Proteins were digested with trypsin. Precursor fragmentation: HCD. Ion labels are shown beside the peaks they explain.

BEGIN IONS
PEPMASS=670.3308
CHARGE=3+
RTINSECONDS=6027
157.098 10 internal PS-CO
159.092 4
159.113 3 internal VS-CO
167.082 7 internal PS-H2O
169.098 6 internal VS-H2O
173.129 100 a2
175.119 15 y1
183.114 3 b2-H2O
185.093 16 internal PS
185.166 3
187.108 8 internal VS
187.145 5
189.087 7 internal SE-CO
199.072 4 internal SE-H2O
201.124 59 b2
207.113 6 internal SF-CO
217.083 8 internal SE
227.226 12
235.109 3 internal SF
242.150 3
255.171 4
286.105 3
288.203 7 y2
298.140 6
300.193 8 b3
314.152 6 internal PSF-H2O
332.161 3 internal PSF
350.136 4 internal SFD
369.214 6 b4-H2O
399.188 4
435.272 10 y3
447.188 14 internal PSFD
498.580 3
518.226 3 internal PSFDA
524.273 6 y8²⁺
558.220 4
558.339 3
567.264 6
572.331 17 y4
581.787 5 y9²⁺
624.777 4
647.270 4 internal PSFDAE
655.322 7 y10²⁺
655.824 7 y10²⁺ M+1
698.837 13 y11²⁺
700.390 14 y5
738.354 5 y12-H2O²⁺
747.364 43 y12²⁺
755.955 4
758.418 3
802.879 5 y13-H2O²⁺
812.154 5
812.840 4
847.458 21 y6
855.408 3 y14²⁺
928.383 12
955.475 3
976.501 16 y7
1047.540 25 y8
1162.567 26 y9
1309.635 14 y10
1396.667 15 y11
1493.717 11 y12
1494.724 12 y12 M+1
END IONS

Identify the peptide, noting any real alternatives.
SLVSEPSFDAEFQHFLR 99%

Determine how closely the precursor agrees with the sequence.
That is an error of +0.8 ppm, since the calculated m/z is 670.3303.

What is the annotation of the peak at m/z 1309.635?
m/z 1309.635 is y10: the last 10 residues (FDAEFQHFLR), charge 1+.